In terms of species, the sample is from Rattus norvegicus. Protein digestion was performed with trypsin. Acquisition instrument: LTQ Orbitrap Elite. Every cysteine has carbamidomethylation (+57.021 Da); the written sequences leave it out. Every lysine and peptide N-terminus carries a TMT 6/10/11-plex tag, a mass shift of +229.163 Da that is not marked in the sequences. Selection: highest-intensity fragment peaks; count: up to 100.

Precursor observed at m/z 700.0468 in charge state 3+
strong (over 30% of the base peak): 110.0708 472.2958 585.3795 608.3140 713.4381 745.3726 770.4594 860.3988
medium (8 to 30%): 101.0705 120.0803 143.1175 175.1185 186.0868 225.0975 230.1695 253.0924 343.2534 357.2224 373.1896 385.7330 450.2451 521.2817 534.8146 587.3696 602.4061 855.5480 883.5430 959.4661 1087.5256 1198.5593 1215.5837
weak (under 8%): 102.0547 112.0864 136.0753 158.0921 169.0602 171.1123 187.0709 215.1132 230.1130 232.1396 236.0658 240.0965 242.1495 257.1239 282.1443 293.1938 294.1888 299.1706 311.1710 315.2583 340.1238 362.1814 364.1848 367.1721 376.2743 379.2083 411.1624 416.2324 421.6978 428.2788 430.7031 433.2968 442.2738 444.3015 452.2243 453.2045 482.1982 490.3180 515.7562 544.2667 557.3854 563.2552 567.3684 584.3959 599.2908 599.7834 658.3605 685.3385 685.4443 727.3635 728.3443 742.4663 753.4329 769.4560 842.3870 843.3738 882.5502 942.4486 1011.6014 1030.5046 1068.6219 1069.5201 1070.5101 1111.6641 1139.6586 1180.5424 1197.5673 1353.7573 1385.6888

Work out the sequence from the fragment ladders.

The precursor at m/z 700.0468 with charge 3+ has a neutral mass of 2097.119 Da.

Stepping through the y ions from the C-terminus, beginning from water plus a proton (19.018):
y1 175.1185: +156.1007 = R
y2 232.1396: +57.0211 = G
y3 379.2083: +147.0687 = F
y4 450.2451: +71.0368 = A
y5 521.2817: +71.0366 = A
y6 608.3140: +87.0323 = S
y7 745.3726: +137.0586 = H
y8 860.3988: +115.0262 = D
y9 959.4661: +99.0673 = V
y10 1030.5046: +71.0385 = A
y11 1087.5256: +57.0210 = G
y12 1215.5837: +128.0581 = Q
y14 1385.6888: +170.1051 = a gap (could be A + V, or G + L/I, in either order)
MH+ exceeds the last y ion by 712.44, corresponding to an unresolved gap

The b-ion series, read from the N-terminus, with a start of 1.007 (one proton):
b1 343.2534: +342.2461 = L/I with the terminal +229.16
b2 472.2958: +129.0424 = E
b3 585.3795: +113.0837 = L/I
b4 713.4381: +128.0586 = Q
b5 770.4594: +57.0213 = G
b6 883.5430: +113.0836 = L/I
b7 1011.6014: +128.0584 = Q
b8 1068.6219: +57.0205 = G
b9 1139.6586: +71.0367 = A
b11 1353.7573: +214.0987 = a gap (could be D + V, in either order)

Matched to LELQGIQGAVDHSAAFGR, 2097.117 Da calc. The steps do not tell L from I, so the letters chosen there are not shown by the ladders.

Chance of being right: 99%
Annotation:
ion	m/z
immonium Q	101.0705
immonium E	102.0547
immonium H	110.0708
immonium R-NH3	112.0864
immonium F	120.0803
int GI-CO	143.1175
y1-NH3	158.0921
int GI	171.1123
y1	175.1185
int QG	186.0868
y2-NH3	215.1132
int HS	225.0975
int SAA	230.1130
whole tag	230.1695
y2	232.1396
int LQ	242.1495
int DH	253.0924
int QGA	257.1239
int LQG	299.1706
a1	315.2583
int DHS	340.1238
b1	343.2534
y3-NH3	362.1814
y7-H2O++	364.1848
int HSAA	367.1721
y7++	373.1896
y3	379.2083
int DHSA	411.1624
y8-H2O++	421.6978
y8++	430.7031
a2	444.3015
y4	450.2451
b2	472.2958
y10++	515.7562
y5	521.2817
y11++	544.2667
a3	557.3854
b3-H2O	567.3684
b3	585.3795
y12-H2O++	599.2908
y12-NH3++	599.7834
y6	608.3140
a4	685.4443
b4	713.4381
y7-H2O	727.3635
y7-NH3	728.3443
a5	742.4663
y7	745.3726
b5-NH3	753.4329
b5	770.4594
y8-H2O	842.3870
y8-NH3	843.3738
a6	855.5480
y8	860.3988
b6	883.5430
y9-NH3	942.4486
y9	959.4661
b7	1011.6014
y10	1030.5046
b8	1068.6219
y11-H2O	1069.5201
y11	1087.5256
a9	1111.6641
b9	1139.6586
y12-H2O	1197.5673
y12-NH3	1198.5593
y12	1215.5837
b11	1353.7573
y14	1385.6888